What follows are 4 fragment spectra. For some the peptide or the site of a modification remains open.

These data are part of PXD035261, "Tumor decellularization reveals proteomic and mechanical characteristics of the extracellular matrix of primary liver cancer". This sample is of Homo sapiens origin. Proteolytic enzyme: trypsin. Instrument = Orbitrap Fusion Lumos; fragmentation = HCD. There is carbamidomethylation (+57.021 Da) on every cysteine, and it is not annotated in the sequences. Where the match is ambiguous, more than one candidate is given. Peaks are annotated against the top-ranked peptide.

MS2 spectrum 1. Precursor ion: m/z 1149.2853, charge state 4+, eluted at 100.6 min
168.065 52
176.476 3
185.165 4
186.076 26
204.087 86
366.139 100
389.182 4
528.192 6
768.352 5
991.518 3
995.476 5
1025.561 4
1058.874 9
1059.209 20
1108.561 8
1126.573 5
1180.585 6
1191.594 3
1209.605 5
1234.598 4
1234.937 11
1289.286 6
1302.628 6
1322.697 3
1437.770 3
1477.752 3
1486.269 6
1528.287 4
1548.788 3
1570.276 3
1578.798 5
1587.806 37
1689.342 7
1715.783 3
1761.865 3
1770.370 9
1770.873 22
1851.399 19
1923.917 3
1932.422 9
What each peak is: 168.065 oxonium HexNAc-2H2O; 186.076 oxonium HexNAc-H2O; 204.087 oxonium HexNAc; 366.139 oxonium HexHexNAc; 528.192 oxonium Hex2HexNAc; 768.352 b7; 995.476 b9; 1058.874 Y1+++; 1059.209 Y1+++ M+1; 1108.561 b10; 1126.573 Y2+++; 1180.585 y9-H2O; 1191.594 b11-H2O; 1209.605 b11; 1234.598 Y4+++; 1234.937 Y4+++ M+1; 1486.269 Y0++; 1548.788 b14; 1587.806 Y1++; 1689.342 Y2++; 1770.370 Y3++; 1770.873 Y3++ M+1; 1851.399 Y4++; 1932.422 Y5++
Assignment: ESVTDHVNLITPLEKPLQN[Glycan:HexNAc4Hex5]FTLCFR, 90%
Share of listed intensity explained: 88%
Protein's organism: Homo sapiens
Observed mass: 4593.112 Da
Order not shown by the fragments: E1-V7, N8-L9, P12-E14, K15-R25

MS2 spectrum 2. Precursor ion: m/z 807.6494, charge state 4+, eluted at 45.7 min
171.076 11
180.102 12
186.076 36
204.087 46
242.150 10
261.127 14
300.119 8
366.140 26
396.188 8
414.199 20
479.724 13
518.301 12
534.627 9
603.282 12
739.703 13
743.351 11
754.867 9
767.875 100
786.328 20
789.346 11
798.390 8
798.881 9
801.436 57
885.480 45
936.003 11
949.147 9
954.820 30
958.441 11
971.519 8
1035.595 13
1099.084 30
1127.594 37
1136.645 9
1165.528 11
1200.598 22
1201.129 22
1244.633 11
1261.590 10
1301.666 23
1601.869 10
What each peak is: 186.076 oxonium HexNAc-H2O; 204.087 oxonium HexNAc; 242.150 y4-H2O++; 261.127 b2; 366.140 oxonium HexHexNAc; 518.301 y9++; 534.627 y15+++; 801.436 y15++; 885.480 y17++; 936.003 y18++; 954.820 Y0+++; 971.519 y19++; 1035.595 y9; 1099.084 y22++; 1127.594 y23++; 1136.645 y10; 1201.129 y24++; 1261.590 b13; 1301.666 y26++; 1601.869 y15
Assignment: IM[Oxidation]NSFGPSAATPAPPGVDTPPPSRPEKK plus O-linked sugar of composition HexNAc1Hex1 (+365.132 Da), site not determined, 90%
Observed mass: 3226.568 Da

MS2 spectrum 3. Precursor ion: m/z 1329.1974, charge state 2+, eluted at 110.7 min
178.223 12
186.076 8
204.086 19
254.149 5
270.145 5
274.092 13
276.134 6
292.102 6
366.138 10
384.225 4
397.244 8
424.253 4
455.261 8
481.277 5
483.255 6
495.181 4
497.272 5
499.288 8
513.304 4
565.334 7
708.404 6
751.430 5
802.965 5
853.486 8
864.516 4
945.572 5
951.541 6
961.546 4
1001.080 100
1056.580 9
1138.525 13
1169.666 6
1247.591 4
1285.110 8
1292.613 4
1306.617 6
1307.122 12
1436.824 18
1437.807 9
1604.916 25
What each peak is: none made
Assignment: unidentified
Observed mass: 2656.380 Da

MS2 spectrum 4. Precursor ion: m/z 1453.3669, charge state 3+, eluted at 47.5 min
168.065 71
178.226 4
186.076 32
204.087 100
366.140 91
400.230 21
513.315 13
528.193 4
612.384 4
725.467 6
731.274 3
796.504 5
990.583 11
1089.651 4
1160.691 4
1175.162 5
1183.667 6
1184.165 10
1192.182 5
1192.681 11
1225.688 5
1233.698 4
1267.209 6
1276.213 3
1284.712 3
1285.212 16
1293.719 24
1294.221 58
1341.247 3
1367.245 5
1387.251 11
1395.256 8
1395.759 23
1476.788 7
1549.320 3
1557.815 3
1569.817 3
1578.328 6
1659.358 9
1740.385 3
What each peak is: none made
Assignment: none found
Observed mass: 4357.079 Da